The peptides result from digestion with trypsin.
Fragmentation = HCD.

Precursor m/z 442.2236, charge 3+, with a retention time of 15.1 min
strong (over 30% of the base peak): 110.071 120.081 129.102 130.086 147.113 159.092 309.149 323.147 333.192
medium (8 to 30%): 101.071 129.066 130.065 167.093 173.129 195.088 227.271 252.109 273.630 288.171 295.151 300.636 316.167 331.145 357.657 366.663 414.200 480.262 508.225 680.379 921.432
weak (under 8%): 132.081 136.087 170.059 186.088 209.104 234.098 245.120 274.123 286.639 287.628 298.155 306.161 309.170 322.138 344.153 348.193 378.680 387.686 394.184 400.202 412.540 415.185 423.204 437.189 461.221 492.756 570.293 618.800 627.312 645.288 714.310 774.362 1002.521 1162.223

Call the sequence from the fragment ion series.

Neutral mass 1323.649 Da (precursor m/z 442.2236, 3+).

The y ladder begins at 19.018 (water plus a proton) and is read from the C-terminus:
y1 147.113: +128.095 = K
y2 333.192: +186.079 = W
y3 480.262: +147.070 = F
y5 680.379: +200.117 = a gap that may be L/I + S, or T + V (this step gives no order)
y? 1002.521: +322.142 = an unresolved gap
Interval from the last y ion to the full peptide (MH+): 322.14 = an unresolved gap

b series, N-terminal end first, starting from the mass of a proton (1.007):
b? 129.066: +128.059 = a gap that may be Q, or A + G (this step gives no order)
b? 186.088: +57.022 = G
b? 323.147: +137.059 = H
b? 394.184: +71.037 = A
b? 508.225: +114.041 = N
b? 645.288: +137.063 = H

The steps fix <128.059>GHANH<200.117>FWK, where a mass stands for residues that they leave open.

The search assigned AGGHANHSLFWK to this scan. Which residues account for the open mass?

128.059 = AG (calculated 128.059)
200.117 = SL (calculated 200.116)
Whole peptide: calculated 1323.647 Da, measured 1323.649.

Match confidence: 0.99
Fragment annotation: W immonium 159.092; H immonium 110.071; y1-NH3 130.086; b4 323.147; y1 147.113; y1-H2O 129.102; y2 333.192; F immonium 120.081; b8++ 366.663; b9-H2O++ 414.200; y3 480.262; b2 129.066; b8-H2O++ 357.657; y5 680.379; a2 101.071; internal NH 252.109; a4 295.151; internal GH 195.088; y2-NH3 316.167; internal GH-CO 167.093; b6 508.225; internal HA 209.104; y11-NH3++ 618.800; b9++ 423.204; b5 394.184; b7 645.288; y9++ 570.293; y11++ 627.312; y8-H2O++ 492.756; y8 1002.521; b8-H2O 714.310; internal SLF 348.193; b3 186.088